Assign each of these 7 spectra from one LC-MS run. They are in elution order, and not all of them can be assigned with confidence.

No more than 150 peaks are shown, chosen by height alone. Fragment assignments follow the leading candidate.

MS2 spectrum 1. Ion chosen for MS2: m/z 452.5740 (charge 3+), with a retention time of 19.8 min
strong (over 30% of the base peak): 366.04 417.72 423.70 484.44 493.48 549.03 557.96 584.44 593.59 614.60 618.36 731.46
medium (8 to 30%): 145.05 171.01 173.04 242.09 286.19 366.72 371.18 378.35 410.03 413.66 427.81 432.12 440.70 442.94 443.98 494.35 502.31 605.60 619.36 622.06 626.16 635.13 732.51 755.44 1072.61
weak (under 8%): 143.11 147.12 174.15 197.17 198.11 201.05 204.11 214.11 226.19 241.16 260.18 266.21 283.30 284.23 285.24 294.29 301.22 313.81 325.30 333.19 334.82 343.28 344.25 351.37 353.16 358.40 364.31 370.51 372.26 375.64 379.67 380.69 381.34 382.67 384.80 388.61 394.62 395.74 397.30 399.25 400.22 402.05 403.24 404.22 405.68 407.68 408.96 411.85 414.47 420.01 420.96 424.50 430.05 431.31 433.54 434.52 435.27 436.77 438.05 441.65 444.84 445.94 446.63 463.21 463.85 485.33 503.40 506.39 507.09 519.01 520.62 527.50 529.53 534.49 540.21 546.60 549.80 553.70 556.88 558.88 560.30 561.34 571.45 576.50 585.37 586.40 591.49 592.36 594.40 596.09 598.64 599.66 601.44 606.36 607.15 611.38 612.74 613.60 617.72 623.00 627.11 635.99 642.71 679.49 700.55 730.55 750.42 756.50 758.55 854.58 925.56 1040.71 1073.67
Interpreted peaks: 593.59 = y10^2, 493.48 = y8^2, 484.44 = y8-H2O^2 or y4-H2O, 557.96 = y9^2, 366.04 = y6^2, 605.60 = b11^2, 171.01 = b2, 502.31 = y4, 242.09 = b3, 622.06 = y11^2, 427.81 = b8^2, 1072.61 = b10, 755.44 = b7, 371.18 = b4, 626.16 = b6, 378.35 = b7^2, 1073.67 = b10 M+1, 627.11 = b6 M+1, 925.56 = b9, 756.50 = b7 M+1, 431.31 = y3, 503.40 = y4 M+1, 147.12 = y1
Sequence: (+26)-SGAEVREVAFHK [0.70]

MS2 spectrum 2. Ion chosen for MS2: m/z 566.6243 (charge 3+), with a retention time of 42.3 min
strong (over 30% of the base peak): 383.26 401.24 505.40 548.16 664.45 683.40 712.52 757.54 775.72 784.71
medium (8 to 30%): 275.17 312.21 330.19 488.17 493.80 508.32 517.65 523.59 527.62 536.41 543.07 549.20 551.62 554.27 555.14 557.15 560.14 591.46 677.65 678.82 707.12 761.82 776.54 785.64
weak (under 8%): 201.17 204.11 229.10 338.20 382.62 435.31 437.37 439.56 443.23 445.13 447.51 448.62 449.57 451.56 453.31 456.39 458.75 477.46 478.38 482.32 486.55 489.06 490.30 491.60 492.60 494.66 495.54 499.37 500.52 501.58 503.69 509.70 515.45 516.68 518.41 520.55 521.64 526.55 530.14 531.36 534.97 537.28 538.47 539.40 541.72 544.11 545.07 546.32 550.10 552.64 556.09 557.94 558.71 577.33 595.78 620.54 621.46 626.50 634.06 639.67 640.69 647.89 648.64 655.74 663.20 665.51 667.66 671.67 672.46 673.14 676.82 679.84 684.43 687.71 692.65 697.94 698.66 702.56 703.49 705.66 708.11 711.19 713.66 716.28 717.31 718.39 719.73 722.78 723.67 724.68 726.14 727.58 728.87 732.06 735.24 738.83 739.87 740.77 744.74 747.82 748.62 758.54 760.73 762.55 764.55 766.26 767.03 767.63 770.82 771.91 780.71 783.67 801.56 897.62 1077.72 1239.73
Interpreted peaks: 757.54 = y12^2, 401.24 = y6^2, 664.45 = y5, 505.40 = y12^3, 517.65 = b9^2 or y4, 543.07 = y13^3, 591.46 = b10^2, 508.32 = b5, 801.56 = y6, 621.46 = b6, 665.51 = y5 M+1
Sequence: ALGEHLFEHFIE(cam)AK [0.40] or ALGEHLFEHFIEAK(cam) [0.10] or ALGEHLFEH(cam)FIEAK [0.05]
Too few site-determining ions to place the modification firmly.

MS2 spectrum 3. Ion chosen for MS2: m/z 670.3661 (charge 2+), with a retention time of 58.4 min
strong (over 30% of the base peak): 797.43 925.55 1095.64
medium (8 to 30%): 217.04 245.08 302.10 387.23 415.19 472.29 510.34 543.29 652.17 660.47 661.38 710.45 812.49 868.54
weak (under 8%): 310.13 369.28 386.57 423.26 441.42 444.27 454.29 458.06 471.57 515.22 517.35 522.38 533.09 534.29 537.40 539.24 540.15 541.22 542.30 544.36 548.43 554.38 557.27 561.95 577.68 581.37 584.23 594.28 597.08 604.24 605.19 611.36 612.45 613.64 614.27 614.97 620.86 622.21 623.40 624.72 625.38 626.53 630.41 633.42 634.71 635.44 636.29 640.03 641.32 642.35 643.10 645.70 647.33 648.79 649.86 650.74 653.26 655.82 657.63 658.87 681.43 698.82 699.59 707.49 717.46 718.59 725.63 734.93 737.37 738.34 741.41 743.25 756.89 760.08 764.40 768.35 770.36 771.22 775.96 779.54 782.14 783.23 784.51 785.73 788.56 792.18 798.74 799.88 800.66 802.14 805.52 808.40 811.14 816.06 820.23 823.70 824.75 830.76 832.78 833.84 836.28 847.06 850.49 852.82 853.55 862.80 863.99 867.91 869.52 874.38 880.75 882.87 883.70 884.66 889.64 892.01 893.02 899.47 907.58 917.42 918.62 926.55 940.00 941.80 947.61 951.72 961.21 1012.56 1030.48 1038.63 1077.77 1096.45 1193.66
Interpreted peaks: 925.55 = y9, 797.43 = y7, 1095.64 = y11, 302.10 = b3, 661.38 = prec-H2O^2, 472.29 = b5, 868.54 = y8, 415.19 = b4, 387.23 = a4, 510.34 = y4, 543.29 = b6, 710.45 = y6, 217.04 = a2, 812.49 = b9-H2O, 245.08 = b2, 1038.63 = y10, 623.40 = y5, 1012.56 = b11-H2O, 630.41 = b7, 926.55 = y9 M+1, 1193.66 = b12, 907.58 = y9-H2O, 310.13 = y2, 917.42 = b10, 423.26 = y3, 1096.45 = y11 M+1, 548.43 = y11^2, 850.49 = y8-H2O, 779.54 = y7-H2O, 869.52 = y8 M+1, 544.36 = b6 M+1
Sequence: (+26)-AFGLGASSLSLYK [0.85]
Precursor mass error: -0.5 ppm
Share of listed intensity explained: 63%
Source protein: Lactate utilization protein B (lutB, O07021)
Protein positions: 407-419

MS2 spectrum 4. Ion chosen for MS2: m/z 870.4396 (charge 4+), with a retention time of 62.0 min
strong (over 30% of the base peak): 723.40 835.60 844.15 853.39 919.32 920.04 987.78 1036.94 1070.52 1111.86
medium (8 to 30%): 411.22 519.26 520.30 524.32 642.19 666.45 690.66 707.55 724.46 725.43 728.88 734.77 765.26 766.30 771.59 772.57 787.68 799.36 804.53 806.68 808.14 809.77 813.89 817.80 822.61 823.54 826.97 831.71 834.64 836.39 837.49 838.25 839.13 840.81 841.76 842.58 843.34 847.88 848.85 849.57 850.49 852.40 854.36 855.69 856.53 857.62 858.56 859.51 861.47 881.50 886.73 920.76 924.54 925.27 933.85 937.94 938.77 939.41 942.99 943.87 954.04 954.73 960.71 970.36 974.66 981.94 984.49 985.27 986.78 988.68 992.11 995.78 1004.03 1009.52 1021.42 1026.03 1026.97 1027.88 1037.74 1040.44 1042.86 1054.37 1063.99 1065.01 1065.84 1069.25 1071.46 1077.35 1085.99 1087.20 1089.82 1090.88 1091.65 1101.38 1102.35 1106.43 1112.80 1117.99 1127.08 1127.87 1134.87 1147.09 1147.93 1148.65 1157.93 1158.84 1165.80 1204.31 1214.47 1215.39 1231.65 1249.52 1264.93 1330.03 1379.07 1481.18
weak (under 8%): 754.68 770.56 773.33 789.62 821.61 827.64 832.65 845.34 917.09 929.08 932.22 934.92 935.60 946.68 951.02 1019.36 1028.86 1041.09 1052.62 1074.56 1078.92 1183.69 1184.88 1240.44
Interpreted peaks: 987.78 = b27^3, 1036.94 = b19^2, 1111.86 = y19^2 or b30^3, 844.15 = b23^3, 723.40 = y6, 822.61 = y7, 724.46 = y6 M+1, 519.26 = y4, 666.45 = y5
Sequence: VRGMDIVIVTTANTDEEAR(cit)ELLTQVGM(ox)PFQK [0.35] or VRGMDIVIVTTAN(deam)TDEEARELLTQVGM(ox)PFQK [0.35]
Too few site-determining ions to place the modification firmly.

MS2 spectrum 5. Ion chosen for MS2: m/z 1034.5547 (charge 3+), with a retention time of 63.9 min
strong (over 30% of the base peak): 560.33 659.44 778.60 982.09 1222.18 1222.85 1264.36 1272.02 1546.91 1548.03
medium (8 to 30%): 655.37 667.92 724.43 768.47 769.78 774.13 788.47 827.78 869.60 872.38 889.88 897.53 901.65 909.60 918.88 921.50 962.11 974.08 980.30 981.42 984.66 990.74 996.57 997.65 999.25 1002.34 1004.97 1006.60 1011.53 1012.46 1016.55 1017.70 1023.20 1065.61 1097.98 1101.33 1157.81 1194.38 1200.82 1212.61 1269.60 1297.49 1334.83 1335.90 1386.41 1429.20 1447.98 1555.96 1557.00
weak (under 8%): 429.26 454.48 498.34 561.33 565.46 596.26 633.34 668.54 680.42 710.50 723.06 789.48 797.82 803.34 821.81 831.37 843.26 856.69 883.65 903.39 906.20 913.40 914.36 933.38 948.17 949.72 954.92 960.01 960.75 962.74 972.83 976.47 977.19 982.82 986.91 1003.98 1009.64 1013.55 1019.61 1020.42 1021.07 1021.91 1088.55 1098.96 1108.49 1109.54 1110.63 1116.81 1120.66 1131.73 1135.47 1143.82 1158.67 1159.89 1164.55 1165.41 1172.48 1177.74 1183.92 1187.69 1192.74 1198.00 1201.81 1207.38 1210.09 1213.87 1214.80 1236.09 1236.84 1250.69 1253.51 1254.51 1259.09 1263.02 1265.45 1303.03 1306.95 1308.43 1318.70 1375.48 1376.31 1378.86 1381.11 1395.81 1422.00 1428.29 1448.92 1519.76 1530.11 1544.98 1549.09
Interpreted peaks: 1546.91 = b14, 1272.02 = b23^2, 560.33 = y5, 1548.03 = b14 M+1, 778.60 = y14^2, 659.44 = y6, 1222.18 = b22^2, 1101.33 = b20^2, 1555.96 = y14, 1447.98 = b13, 1157.81 = b21^2, 901.65 = y8, 724.43 = b13^2, 788.47 = y7, 774.13 = b14^2, 1269.60 = y23^2, 1334.83 = b12, 667.92 = b12^2, 1557.00 = y14 M+1, 827.78 = y22^3 or y15^2, 1200.82 = y11, 768.47 = b7-NH3, 980.30 = b18^2, 1335.90 = b12 M+1, 1448.92 = b13 M+1, 1201.81 = y11 M+1, 1187.69 = b11-H2O, 561.33 = y5 M+1, 1009.64 = b9, 565.46 = b5, 789.48 = y7 M+1, 1318.70 = y24^2
Sequence: (+26)-LVLNVGYSHPVEIVPEEGIEIEVPSQTK [0.30]

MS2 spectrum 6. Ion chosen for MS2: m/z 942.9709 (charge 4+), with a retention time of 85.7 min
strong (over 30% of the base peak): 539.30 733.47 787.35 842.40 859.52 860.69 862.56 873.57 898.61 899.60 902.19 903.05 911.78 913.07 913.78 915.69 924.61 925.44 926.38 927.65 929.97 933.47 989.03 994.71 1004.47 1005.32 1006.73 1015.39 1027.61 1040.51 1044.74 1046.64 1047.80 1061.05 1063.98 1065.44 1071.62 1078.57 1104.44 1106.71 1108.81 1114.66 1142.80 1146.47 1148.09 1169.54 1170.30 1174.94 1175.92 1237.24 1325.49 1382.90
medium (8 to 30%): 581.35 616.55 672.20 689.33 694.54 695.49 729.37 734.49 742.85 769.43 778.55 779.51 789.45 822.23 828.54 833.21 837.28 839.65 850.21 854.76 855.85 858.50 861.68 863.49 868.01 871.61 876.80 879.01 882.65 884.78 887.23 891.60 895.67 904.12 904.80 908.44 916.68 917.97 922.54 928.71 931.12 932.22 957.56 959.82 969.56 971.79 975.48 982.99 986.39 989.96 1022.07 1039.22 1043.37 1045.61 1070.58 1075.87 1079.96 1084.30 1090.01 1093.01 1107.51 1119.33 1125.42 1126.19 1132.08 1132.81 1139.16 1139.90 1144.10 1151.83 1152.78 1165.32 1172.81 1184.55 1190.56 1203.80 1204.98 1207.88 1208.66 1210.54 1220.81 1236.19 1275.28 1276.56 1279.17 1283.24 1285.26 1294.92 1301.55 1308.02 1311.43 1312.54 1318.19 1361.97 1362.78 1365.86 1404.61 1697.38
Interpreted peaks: nothing assigned
Sequence: none found

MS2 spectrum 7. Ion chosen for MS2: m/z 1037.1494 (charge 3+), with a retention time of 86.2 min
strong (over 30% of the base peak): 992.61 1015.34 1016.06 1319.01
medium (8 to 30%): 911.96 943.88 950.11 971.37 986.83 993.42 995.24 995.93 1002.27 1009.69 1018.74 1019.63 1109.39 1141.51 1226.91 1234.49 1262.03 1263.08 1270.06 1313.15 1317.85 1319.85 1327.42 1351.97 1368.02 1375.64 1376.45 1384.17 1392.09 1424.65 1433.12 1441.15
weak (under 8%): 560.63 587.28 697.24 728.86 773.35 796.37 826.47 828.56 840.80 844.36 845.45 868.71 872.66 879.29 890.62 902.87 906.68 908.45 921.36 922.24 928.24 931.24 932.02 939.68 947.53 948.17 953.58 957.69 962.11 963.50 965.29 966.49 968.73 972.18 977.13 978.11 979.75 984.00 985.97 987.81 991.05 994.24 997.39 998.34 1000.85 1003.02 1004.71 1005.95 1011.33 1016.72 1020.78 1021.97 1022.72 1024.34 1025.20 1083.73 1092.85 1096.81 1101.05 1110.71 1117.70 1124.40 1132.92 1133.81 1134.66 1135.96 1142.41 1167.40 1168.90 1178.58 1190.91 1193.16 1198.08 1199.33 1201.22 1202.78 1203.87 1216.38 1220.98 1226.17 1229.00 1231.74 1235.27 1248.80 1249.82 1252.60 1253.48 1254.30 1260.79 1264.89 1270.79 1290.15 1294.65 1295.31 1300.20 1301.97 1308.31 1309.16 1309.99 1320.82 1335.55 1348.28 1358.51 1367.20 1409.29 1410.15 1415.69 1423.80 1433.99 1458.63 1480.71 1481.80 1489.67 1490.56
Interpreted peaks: 1319.01 = y25^2, 1375.64 = y26^2, 1262.03 = b24^2 or y24^2, 950.11 = b27^3 or y27-H2O^3, 1368.02 = b26^2, 1433.12 = y27^2
Sequence: M(ox)PDLN(deam)AADVEAAMRMVEGTARSMGIVIED [0.35] or M(ox)PDLNAADVEAAMRMVEGTARSMGIVIED via the M+1 peak [0.10] or M(ox)PDLNAADVEAAMRMVEGTAR(cit)SMGIVIED [0.05]

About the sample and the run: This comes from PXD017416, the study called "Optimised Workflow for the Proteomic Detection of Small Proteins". Species: Bacillus subtilis subsp. subtilis str. 168. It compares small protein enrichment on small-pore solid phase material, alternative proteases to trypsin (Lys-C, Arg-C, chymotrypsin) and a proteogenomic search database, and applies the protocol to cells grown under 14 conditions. Proteolysis was carried out with trypsin. Fragment ions were generated by CID. Fragment m/z values are accurate only to about 0.5.